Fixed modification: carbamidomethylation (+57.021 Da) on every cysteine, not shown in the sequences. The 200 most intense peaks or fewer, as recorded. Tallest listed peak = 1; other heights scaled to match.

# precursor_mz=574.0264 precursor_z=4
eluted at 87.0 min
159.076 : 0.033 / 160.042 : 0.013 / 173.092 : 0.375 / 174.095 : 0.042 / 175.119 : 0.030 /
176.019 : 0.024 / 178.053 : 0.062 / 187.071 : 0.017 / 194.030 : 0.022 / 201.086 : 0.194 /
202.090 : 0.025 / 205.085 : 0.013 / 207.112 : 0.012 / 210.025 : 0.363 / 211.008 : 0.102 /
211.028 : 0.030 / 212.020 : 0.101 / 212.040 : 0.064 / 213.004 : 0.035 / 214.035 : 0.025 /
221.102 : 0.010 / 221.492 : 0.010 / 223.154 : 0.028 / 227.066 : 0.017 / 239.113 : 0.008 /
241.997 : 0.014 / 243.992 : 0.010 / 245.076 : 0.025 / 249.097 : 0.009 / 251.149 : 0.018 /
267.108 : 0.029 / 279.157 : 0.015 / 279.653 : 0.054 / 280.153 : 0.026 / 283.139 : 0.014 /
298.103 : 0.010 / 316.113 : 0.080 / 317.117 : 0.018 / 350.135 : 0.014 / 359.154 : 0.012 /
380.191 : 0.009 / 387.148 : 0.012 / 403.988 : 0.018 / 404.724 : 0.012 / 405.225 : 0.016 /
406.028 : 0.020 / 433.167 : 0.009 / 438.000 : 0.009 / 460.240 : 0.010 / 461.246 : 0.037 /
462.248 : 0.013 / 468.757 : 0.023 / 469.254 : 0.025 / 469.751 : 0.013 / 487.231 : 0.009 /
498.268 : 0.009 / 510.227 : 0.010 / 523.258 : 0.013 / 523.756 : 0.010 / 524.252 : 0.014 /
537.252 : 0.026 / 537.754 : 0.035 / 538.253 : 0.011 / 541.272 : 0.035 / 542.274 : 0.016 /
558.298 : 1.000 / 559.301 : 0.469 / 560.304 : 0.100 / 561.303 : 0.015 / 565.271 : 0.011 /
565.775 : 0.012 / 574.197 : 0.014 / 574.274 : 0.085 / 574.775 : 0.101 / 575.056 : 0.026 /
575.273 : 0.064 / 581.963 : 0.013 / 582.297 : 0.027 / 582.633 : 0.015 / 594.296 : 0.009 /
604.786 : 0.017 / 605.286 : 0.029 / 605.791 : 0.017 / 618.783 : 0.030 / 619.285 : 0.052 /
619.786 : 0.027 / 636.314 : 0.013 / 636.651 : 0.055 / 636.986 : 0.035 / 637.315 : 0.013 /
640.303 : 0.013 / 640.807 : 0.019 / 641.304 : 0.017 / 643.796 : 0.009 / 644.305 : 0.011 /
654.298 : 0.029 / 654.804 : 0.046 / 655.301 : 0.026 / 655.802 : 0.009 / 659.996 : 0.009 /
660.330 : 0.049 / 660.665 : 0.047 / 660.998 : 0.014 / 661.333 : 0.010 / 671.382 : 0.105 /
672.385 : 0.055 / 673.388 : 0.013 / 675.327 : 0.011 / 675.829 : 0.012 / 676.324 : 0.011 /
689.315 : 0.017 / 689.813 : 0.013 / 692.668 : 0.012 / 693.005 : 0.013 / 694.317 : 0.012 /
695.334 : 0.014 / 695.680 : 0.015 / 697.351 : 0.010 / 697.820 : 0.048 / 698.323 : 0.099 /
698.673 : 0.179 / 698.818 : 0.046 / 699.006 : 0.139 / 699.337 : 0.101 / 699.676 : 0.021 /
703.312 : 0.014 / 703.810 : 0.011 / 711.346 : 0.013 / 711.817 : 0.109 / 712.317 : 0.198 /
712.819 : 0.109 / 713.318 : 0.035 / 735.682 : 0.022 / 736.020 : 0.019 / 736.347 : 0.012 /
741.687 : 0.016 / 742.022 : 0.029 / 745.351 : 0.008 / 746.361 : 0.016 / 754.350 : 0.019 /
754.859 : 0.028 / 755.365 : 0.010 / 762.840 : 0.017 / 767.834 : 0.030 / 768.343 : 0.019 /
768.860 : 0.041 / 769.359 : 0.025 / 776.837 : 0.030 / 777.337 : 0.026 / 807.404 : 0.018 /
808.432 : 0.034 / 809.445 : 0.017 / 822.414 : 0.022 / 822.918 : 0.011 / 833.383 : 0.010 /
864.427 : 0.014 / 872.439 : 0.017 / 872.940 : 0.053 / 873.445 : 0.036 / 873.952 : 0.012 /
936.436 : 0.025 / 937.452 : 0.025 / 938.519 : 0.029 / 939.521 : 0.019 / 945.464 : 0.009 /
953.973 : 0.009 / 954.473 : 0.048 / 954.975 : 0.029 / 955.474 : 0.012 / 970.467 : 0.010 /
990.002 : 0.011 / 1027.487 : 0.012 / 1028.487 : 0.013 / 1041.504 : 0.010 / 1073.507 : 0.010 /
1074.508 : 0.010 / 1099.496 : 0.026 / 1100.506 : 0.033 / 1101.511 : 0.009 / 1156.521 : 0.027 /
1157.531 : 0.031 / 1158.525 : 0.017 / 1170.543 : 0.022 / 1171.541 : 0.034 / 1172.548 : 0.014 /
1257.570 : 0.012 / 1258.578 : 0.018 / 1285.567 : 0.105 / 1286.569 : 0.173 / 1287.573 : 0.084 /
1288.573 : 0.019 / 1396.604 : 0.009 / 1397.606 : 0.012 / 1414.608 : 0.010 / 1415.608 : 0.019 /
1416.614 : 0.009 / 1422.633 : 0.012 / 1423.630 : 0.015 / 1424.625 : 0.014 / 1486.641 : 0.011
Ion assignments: 175.119 y1, 461.246 y4, 558.298 y5, 279.653 y5²⁺, 671.382 y6, 404.724 y7²⁺, 872.439 y15²⁺, 581.963 y15³⁺, 953.973 y16²⁺, 636.314 y16³⁺, 659.996 y17³⁺, 201.086 b2, 316.113 b3, 387.148 b4, 541.272 y5-NH3, 460.240 y8-H2O²⁺, 945.464 y16-NH3²⁺, 298.103 b3-H2O, 936.436 b17-H2O²⁺, 173.092 a2, 359.154 a4, 283.139 internal PGQ, 350.135 internal DAY, 380.191 internal EHI, 405.225 internal HIPG, 174.095 a2 13C, 202.090 b2 13C, 280.153 y5²⁺ 13C, 317.117 b3 13C, 462.248 y4 13C, 542.274 y5-NH3 13C, 559.301 y5 13C, 560.304 y5 13C2, 561.303 y5 13C3, 672.385 y6 13C, 673.388 y6 13C2
Possible sequences:
  AEDAYTSRLGYEEHIPGQTR, firm
PTMs: none
Elemental formula: C98H149N29O35
Calculated mass: 2292.0771 Da
Explained intensity: 36%
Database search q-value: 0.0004
Measured neutral mass: 2292.076 Da
Residues the ladder does not order: A1-E2, T6-E13, G17-T19

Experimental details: Species listed for the study: Homo sapiens and Mus musculus. Proteins were subjected to digestion with trypsin. The instrument used was Q Exactive.